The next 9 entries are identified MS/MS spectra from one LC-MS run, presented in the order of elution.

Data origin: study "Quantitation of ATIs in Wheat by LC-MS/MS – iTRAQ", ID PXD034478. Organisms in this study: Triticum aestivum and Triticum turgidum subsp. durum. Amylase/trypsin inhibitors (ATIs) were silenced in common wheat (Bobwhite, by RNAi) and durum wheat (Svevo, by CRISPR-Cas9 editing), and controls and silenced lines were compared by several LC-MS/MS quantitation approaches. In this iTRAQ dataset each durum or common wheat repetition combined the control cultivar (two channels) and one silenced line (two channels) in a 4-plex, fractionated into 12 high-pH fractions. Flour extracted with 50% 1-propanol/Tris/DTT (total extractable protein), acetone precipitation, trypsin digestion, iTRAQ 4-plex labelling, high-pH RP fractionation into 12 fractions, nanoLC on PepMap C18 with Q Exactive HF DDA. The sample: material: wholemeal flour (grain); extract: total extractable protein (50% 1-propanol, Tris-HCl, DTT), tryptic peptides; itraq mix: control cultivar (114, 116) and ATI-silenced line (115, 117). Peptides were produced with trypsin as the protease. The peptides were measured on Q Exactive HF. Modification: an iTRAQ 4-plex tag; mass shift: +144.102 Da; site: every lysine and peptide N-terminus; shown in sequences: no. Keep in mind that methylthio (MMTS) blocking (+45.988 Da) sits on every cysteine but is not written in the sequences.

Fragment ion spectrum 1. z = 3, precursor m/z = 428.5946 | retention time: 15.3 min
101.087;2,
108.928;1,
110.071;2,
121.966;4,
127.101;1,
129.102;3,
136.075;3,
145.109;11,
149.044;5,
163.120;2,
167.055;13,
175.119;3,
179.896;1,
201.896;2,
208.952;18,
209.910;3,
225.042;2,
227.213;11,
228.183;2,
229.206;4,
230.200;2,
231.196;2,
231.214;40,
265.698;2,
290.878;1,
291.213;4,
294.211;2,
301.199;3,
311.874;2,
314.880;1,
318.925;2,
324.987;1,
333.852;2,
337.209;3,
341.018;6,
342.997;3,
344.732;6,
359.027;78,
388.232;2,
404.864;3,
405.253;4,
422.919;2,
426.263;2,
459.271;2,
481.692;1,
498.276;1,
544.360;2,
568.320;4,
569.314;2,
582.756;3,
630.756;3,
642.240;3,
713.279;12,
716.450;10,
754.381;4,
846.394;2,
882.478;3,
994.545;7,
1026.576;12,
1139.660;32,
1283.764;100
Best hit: LKGEYNK
Estimated probability: 90%
Other candidates: none in contention
Fragment annotation: 136.075 Imm-Y | 145.109 cleaved tag | 230.200 a1+ | 265.698 b2++ | 291.213 y1+ | 294.211 b3++ | 388.232 y2-NH3+ | 405.253 y2+ | 422.919 precursor-NH3+++ | 568.320 y3+ | 716.450 b4+ | 754.381 y5+ | 1026.576 y6+ | 1283.764 precursor+

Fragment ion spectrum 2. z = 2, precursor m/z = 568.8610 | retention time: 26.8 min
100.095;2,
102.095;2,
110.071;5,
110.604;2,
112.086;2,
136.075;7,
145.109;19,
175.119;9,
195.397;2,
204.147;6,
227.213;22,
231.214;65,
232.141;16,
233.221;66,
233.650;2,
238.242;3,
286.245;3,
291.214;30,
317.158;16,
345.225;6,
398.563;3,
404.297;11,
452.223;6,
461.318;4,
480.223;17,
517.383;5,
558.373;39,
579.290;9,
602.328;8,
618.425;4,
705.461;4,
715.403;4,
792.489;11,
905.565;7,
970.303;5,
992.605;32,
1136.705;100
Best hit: SISSTLIK
Estimated probability: 99%
Other candidates: none in contention
Fragment annotation: 145.109 cleaved tag | 204.147 a1+ | 232.141 b1+ | 291.214 y1+ | 345.225 b2+ | 404.297 y2+ | 517.383 y3+ | 602.328 b5-H2O+ | 618.425 y4+ | 705.461 y5+ | 715.403 b6-H2O+ | 792.489 y6+ | 905.565 y7+ | 1136.705 precursor+

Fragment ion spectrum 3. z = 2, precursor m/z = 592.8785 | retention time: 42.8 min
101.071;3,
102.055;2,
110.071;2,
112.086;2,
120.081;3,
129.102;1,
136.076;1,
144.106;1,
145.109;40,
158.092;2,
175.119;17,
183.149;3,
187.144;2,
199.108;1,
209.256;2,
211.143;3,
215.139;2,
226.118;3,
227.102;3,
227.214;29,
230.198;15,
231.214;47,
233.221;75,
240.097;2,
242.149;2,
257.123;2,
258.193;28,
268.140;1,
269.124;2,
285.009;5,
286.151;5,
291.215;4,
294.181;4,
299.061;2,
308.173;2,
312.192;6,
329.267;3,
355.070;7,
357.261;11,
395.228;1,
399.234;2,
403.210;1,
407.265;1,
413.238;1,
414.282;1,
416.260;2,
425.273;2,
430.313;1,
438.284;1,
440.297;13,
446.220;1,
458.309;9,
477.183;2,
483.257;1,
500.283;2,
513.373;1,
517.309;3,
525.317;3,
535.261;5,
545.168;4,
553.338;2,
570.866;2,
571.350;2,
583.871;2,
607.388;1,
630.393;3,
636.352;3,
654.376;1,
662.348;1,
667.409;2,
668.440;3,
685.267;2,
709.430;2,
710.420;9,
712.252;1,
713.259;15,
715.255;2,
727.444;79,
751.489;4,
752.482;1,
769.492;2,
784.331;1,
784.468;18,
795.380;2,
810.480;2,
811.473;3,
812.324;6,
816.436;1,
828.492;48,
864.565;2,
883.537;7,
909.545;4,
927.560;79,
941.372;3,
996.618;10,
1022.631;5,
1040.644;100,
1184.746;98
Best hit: LVTPLTLQR
Estimated probability: 99%
Other candidates: none in contention
Fragment annotation: 101.071 Imm-Q | 112.086 Imm-R-NH3 | 145.109 cleaved tag | 158.092 y1-NH3+ | 175.119 y1+ | 230.198 a1+ | 258.193 b1+ | 286.151 y2-NH3+ | 294.181 internal TPL-H2O | 312.192 internal TPL | 329.267 a2+ | 357.261 b2+ | 399.234 y3-NH3+ | 413.238 internal TPLT | 416.260 y3+ | 425.273 internal PLTL | 430.313 a3+ | 440.297 b3-H2O+ | 458.309 b3+ | 500.283 y4-NH3+ | 517.309 y4+ | 583.871 precursor-H2O++ | 630.393 y5+ | 668.440 b5+ | 709.430 y6-H2O+ | 710.420 y6-NH3+ | 727.444 y6+ | 751.489 b6-H2O+ | 769.492 b6+ | 810.480 y7-H2O+ | 811.473 y7-NH3+ | 828.492 y7+ | 864.565 b7-H2O+ | 909.545 y8-H2O+ | 927.560 y8+ | 1184.746 precursor+

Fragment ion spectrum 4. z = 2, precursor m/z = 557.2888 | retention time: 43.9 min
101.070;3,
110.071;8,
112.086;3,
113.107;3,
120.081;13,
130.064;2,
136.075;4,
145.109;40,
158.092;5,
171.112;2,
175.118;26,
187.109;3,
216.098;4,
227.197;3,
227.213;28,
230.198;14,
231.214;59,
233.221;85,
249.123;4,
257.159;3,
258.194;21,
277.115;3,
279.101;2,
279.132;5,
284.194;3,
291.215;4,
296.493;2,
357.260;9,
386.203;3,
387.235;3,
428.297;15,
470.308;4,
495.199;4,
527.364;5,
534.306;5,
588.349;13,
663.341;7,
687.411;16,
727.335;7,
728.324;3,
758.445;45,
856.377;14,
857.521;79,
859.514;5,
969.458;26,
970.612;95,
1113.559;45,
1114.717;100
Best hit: LEFEFER
Estimated probability: 90%
Other candidates: none in contention
Fragment annotation: 112.086 Imm-R-NH3 | 120.081 Imm-F | 145.109 cleaved tag | 158.092 y1-NH3+ | 175.118 y1+ | 230.198 a1+ | 258.194 b1+ | 387.235 b2+ | 534.306 b3+ | 663.341 b4+ | 727.335 y5+ | 856.377 y6+ | 1113.559 precursor+
Likely also present: LVAVSQVVR/2 at m/z 557.86, with 357.260 b2+ | 428.297 b3+ | 527.364 b4+ | 588.349 y5+ | 687.411 y6+ | 758.445 y7+ | 857.521 y8+

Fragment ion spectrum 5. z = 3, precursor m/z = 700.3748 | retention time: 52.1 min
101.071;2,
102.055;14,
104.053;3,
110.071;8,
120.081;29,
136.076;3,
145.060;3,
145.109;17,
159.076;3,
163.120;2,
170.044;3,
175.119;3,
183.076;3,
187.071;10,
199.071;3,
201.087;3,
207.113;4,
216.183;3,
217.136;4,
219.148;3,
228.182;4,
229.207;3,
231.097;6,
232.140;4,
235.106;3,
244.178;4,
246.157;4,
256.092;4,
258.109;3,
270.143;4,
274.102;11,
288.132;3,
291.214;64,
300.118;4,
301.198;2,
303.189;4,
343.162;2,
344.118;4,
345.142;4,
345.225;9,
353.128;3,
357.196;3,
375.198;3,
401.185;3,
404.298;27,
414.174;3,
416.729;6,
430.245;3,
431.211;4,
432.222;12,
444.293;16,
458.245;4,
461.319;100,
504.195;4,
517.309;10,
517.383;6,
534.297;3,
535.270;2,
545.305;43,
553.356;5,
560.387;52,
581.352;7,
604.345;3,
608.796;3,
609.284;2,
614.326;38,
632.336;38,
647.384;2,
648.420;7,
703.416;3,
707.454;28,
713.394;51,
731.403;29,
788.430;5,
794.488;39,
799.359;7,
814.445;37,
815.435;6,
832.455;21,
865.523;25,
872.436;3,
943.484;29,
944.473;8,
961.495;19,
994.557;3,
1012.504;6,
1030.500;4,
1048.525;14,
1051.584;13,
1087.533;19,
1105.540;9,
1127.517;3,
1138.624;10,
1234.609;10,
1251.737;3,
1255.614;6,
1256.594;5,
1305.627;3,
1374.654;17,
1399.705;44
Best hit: TEGLSVTESGEASFVGLK
Estimated probability: 99%
Other candidates: none in contention
Fragment annotation: 102.055 Imm-E | 120.081 Imm-F | 145.060 internal SG | 145.109 cleaved tag | 159.076 internal AS | 183.076 internal EA-H2O | 187.071 internal EG | 201.087 internal EA | 207.113 internal SF-CO | 231.097 internal TE | 235.106 internal SF | 246.157 b1+ | 256.092 internal ESG-H2O | 258.109 internal GEA | 274.102 internal ESG | 291.214 y1+ | 345.142 internal SGEA | 375.198 b2+ | 404.298 y2+ | 432.222 b3+ | 444.293 y3-NH3+ | 461.319 y3+ | 517.309 a4+ | 545.305 b4+ | 560.387 y4+ | 604.345 a5+ | 614.326 b5-H2O+ | 632.336 b5+ | 707.454 y5+ | 713.394 b6-H2O+ | 731.403 b6+ | 794.488 y6+ | 814.445 b7-H2O+ | 832.455 b7+ | 865.523 y7+ | 943.484 b8-H2O+ | 961.495 b8+ | 994.557 y8+ | 1048.525 b9+ | 1051.584 y9+ | 1087.533 b10-H2O+ | 1105.540 b10+ | 1138.624 y10+ | 1305.627 b12+ | 1374.654 b13-H2O+

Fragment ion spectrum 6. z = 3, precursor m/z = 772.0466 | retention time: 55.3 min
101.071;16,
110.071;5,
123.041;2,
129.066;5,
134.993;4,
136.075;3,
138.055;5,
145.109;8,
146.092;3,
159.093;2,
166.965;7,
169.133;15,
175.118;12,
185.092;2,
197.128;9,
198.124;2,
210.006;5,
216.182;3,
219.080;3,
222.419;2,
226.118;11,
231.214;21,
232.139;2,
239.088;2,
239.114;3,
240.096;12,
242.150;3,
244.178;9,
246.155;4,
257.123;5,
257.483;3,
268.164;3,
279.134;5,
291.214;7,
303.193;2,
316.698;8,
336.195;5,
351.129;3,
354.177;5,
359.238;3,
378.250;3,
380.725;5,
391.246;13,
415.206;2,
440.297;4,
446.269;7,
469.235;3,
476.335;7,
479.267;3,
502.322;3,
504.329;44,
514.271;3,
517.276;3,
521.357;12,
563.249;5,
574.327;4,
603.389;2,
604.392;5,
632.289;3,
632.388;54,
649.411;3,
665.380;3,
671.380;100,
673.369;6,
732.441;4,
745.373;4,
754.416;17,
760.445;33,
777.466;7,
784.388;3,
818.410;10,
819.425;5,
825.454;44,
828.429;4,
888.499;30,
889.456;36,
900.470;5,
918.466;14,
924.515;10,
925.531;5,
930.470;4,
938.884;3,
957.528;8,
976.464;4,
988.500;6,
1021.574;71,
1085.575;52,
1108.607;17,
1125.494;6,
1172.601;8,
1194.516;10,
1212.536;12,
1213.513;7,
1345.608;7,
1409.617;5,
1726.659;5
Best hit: VFLQQQCSPVAMQRCLAR
Estimated probability: 99%
Other candidates: none in contention
Fragment annotation: 101.071 Imm-Q | 145.109 cleaved tag | 175.118 y1+ | 216.182 a1+ | 244.178 b1+ | 246.155 y2+ | 268.164 internal PVA | 359.238 y3+ | 391.246 b2+ | 476.335 a3+ | 504.329 b3+ | 517.276 internal FLQQ | 604.392 a4+ | 632.388 b4+ | 760.445 b5+ | 888.499 b6+

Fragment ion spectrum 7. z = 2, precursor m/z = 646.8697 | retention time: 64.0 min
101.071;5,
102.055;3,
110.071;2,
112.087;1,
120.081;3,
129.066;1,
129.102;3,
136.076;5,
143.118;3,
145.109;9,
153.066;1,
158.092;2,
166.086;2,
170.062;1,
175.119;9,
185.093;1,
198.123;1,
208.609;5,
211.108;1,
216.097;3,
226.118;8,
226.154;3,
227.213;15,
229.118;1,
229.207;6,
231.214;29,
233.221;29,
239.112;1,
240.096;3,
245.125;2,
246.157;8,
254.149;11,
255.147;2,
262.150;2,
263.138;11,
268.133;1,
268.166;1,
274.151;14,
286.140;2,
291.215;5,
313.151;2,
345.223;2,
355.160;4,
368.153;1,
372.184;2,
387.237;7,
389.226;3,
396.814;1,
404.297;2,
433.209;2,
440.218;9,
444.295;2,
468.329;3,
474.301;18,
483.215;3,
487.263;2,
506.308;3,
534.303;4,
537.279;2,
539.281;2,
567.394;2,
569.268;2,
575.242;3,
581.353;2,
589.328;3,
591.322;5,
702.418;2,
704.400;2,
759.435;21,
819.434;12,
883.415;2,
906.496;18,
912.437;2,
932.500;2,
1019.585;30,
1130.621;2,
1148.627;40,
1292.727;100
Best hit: ELFGIDLVSR
Estimated probability: 99%
Other candidates: none in contention
Fragment annotation: 102.055 Imm-E | 112.087 Imm-R-NH3 | 120.081 Imm-F | 145.109 cleaved tag | 158.092 y1-NH3+ | 175.119 y1+ | 245.125 y2-NH3+ | 246.157 a1+ | 262.150 y2+ | 274.151 b1+ | 286.140 internal GID | 387.237 b2+ | 433.209 internal FGID | 474.301 y4+ | 506.308 a3+ | 534.303 b3+ | 589.328 y5+ | 591.322 b4+ | 702.418 y6+ | 704.400 b5+ | 759.435 y7+ | 819.434 b6+ | 906.496 y8+ | 1019.585 y9+ | 1292.727 precursor+

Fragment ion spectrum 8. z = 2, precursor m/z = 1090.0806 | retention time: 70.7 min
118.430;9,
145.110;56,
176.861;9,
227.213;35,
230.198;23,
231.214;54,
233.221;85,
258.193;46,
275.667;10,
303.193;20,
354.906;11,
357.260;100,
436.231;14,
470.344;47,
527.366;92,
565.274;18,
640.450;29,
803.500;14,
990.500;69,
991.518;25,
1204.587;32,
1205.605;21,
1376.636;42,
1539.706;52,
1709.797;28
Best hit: IVIGLYGDDVPQTVENFR
Estimated probability: 99%
Other candidates: none in contention
Fragment annotation: 145.110 cleaved tag | 230.198 a1+ | 258.193 b1+ | 357.260 b2+ | 436.231 y3+ | 470.344 b3+ | 527.366 b4+ | 565.274 y4+ | 640.450 b5+ | 990.500 y8+ | 1204.587 y10+ | 1376.636 y12+ | 1539.706 y13+ | 1709.797 y15+

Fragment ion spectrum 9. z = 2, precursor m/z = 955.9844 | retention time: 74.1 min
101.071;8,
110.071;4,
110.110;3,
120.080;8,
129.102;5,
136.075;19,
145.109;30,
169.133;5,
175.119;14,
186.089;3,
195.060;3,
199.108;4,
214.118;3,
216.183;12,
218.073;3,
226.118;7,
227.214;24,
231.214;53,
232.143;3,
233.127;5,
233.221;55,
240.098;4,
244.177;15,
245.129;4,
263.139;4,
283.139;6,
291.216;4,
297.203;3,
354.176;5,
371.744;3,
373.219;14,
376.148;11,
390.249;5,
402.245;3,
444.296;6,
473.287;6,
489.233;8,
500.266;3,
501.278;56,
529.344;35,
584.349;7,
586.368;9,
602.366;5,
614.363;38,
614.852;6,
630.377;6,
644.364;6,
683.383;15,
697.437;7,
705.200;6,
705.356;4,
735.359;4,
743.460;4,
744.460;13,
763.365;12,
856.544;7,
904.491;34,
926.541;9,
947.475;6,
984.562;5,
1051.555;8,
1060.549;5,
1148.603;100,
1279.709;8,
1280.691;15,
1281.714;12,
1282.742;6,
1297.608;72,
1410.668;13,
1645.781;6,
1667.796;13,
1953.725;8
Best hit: VEQLCPFPYDLIQR
Estimated probability: 99%
Other candidates: none in contention
Fragment annotation: 101.071 Imm-Q | 120.080 Imm-F | 136.075 Imm-Y | 145.109 cleaved tag | 175.119 y1+ | 216.183 a1+ | 244.177 b1+ | 245.129 internal PF | 373.219 b2+ | 376.148 internal PYD | 473.287 a3+ | 489.233 internal PYDL | 501.278 b3+ | 529.344 y4+ | 586.368 a4+ | 614.363 b4+ | 644.364 y5+ | 735.359 a5+ | 763.365 b5+ | 904.491 y7+ | 947.475 precursor-NH3++ | 1051.555 y8+ | 1148.603 y9+ | 1297.608 y10+ | 1410.668 y11+ | 1667.796 y13+